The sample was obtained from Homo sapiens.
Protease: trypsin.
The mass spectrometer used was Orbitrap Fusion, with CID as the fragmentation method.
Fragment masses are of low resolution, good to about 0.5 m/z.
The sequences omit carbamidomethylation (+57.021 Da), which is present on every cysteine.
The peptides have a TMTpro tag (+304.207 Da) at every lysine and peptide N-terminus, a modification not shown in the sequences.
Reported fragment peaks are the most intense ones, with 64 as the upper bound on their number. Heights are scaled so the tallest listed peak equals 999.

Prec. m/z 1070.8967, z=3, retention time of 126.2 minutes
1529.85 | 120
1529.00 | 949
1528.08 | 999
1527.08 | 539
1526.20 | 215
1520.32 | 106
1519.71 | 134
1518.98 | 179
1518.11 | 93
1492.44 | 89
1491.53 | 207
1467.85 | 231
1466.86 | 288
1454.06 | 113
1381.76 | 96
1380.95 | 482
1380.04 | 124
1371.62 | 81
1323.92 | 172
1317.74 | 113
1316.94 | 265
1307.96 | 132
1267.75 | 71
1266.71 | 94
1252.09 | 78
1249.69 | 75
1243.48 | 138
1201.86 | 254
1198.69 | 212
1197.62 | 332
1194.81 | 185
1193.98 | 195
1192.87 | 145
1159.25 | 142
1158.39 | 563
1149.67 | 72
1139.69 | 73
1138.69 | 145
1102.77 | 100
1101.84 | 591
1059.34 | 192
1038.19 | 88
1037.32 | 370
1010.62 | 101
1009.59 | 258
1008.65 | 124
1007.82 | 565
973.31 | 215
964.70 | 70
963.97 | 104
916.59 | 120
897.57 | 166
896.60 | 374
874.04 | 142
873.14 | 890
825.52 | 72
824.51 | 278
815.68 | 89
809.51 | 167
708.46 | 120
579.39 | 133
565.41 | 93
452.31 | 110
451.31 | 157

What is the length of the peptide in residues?
It has 20 residues.

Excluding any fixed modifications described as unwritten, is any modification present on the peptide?
No, nothing to report.

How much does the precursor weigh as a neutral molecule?
Mass (neutral) 3209.668 Da, computed as (m/z − 1.00728) × 3.

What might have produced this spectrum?
FLGSDEEDKDSLQELSTEQK
Est. probability: 0.99

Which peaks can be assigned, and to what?
- 873.14: b10++
- 1101.84: b14++
- 1007.82: y12++
- 1158.39: b15++
- 1380.95: b19++
- 896.60: y5
- 1037.32: b13++
- 1197.62: b8
- 1466.86: y10
- 824.51: b5
- 1316.94: b18++
- 1009.59: y6
- 1201.86: b16++
- 1467.85: y10 isotope
- 973.31: b12++
- 1198.69: b8 isotope
- 1323.92: y18++
- 809.51: y4
- 897.57: y5 isotope
- 451.31: y1
- 1192.87: b16-H2O++
- 1138.69: y7
- 579.39: y2
- 916.59: b11++
- 708.46: y3
- 1010.62: y6 isotope
- 1266.71: y8
- 565.41: b2
- 815.68: b9++
- 1249.69: y8-NH3
- 1139.69: y7 isotope
- 825.52: b5 isotope
- 1267.75: y8 isotope